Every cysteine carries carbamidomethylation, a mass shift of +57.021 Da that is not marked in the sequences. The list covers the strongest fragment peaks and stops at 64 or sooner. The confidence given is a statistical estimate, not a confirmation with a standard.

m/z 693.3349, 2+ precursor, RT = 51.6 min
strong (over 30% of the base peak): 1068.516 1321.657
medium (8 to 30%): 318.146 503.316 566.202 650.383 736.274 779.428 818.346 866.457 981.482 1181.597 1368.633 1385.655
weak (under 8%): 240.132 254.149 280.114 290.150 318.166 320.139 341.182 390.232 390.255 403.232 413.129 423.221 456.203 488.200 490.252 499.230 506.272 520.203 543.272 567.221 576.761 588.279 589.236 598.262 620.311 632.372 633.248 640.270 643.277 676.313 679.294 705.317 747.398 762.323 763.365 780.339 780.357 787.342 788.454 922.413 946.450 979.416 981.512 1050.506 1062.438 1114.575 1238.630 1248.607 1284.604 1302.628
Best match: M(+15.99)GISDSEFLTAAK
How sure: almost certain
Modifications: oxidation on M1
Elemental formula: C59H96N14O22S
Calculated monoisotopic mass: 1384.6544 Da
Precursor error: +0.6 ppm
Matched intensity: 56%
Bonds covered: 8 of 12
Protein: Fibrinogen alpha chain (fga, A0A6P6JKQ0)
Residues: 332-344
Measured neutral mass: 1384.655 Da
Fragment matches: b3-CH4SO = 254.149; a3 = 290.150; b3 = 318.146; b4-CH4SO = 341.182; y4 = 390.232; b5-CH4SO = 456.203; y5 = 503.316; b5 = 520.203; y6-H2O = 632.372; y6 = 650.383; b7 = 736.274; y7 = 779.428; y8 = 866.457; y9 = 981.482; y10-H2O = 1050.506; y10 = 1068.516; y11 = 1181.597; precursor = 1385.655

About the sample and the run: Enzyme used for proteolysis: trypsin. The instrument was timsTOF Pro.